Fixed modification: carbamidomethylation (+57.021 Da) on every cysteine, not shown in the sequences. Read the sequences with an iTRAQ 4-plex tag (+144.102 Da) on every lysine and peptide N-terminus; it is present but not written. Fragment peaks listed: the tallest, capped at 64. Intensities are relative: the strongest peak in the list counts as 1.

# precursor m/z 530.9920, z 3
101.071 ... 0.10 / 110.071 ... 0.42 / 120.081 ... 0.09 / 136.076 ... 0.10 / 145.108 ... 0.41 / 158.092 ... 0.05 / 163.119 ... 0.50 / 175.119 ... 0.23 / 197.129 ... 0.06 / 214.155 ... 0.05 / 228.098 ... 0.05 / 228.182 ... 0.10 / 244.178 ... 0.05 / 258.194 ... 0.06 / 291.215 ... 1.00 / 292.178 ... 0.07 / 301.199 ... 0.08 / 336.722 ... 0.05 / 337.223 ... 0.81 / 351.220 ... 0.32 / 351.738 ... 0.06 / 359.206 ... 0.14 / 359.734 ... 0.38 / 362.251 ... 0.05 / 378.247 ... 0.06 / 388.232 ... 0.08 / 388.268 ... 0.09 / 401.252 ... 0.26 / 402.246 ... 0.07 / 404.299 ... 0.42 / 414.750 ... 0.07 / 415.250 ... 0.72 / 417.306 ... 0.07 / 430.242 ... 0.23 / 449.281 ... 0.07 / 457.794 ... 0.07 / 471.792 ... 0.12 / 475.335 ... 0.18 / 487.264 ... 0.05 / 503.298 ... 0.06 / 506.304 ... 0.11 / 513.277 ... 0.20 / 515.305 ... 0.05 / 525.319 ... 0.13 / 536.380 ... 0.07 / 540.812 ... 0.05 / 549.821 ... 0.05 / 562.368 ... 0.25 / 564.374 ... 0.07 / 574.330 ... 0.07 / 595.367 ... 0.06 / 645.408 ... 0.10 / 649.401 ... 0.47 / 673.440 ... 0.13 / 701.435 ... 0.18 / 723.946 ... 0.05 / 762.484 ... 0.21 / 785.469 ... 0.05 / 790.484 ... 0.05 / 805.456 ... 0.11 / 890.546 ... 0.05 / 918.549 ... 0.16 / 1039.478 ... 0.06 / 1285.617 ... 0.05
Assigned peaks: 291.22 y1; 415.25 b4++; 649.40 y5; 110.07 Imm-H; 404.30 y2; 145.11 whole tag; 351.22 b3++; 562.37 y4; 762.48 y6; 475.34 y3; 701.44 b3; 673.44 a3; 525.32 precursor-NH3+++; 471.79 b5++; 506.30 b6-H2O++; 101.07 Imm-Q; 120.08 Imm-F; 564.37 b2; 536.38 a2; 417.31 b1; 890.55 y7; 549.82 b7-H2O++; 515.31 b6++
Candidate sequences:
  KFHQLSSAIK (firm)
Formula: C65[13C]9H123N18[15N]3O17
Mass error: -4.8 ppm
Intensity explained: 53%
Source protein: Testis-specific serine/threonine-protein kinase 1 (Tssk1b, Q61241)
Taxon: Mus musculus
Measured neutral mass: 1589.954 Da

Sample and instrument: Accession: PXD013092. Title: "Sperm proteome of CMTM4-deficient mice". Sample source (organism): Mus musculus. Sample details: material: sperm; itraq mix: Cmtm4 knockout and wild type. Peptides were generated by digestion with trypsin. The experiment used Q Exactive as its mass spectrometer.